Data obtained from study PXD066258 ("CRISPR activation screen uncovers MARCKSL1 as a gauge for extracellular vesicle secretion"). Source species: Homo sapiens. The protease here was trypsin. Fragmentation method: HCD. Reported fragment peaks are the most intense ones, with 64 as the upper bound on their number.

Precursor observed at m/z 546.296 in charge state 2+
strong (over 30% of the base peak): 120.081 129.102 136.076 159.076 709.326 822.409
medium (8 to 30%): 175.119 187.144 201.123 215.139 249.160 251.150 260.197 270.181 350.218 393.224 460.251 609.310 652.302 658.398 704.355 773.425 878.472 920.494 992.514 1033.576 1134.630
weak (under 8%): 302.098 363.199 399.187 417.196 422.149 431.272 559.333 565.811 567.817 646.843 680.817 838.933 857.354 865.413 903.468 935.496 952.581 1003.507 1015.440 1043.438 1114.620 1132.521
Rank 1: VGILGSGDFAR - very strong
Mods: none
Monoisotopic mass: 1090.5771 Da
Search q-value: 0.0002
Protein match: Metalloreductase STEAP3 (STEAP3, Q658P3)
Protein's organism: Homo sapiens
Neutral mass: 1090.577 Da
Order taken from the database: S6-D8, F9-A10
Ion assignments: 120.081 is immonium F, 129.102 is a2, 175.119 is y1, 270.181 is b3, 393.224 is y3, 652.302 is y6, 709.326 is y7, 822.409 is y8, 935.496 is y9, 992.514 is y10